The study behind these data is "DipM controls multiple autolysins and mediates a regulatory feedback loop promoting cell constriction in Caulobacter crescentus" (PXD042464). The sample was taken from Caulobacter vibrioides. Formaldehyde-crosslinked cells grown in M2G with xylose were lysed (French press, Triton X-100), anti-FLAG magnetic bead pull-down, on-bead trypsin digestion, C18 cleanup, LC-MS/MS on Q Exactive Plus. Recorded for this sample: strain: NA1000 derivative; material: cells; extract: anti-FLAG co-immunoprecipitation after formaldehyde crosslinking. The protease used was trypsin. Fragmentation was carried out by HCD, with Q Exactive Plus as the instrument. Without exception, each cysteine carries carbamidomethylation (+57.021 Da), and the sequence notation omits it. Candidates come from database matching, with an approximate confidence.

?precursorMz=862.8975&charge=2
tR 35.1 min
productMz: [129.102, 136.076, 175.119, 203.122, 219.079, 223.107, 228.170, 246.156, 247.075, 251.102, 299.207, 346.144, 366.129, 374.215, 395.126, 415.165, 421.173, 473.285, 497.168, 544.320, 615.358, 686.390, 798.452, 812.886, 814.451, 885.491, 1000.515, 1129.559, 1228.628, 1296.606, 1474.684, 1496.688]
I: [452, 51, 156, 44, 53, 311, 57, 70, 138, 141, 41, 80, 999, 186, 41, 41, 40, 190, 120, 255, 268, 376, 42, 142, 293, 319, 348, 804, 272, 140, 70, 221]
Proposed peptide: SYDMVEDAQAAAVQAR (prob. 99%)
Elemental formula: C71H113N21O27S
Cleavages seen: 14 of 15
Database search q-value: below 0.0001
Species: Caulobacter vibrioides
Stretches of unproven order: S1-Y2
Peaks accounted for: 136.076: immonium Y, 175.119: y1, 219.079: internal DM-28, 223.107: a2, 246.156: y2, 247.075: internal DM, 251.102: b2, 346.144: internal DMV, 366.129: b3, 374.215: y3, 473.285: y4, 497.168: b4, 544.320: y5, 615.358: y6, 686.390: y7, 814.451: y8, 885.491: y9, 1000.515: y10, 1129.559: y11, 1228.628: y12, 1474.684: y14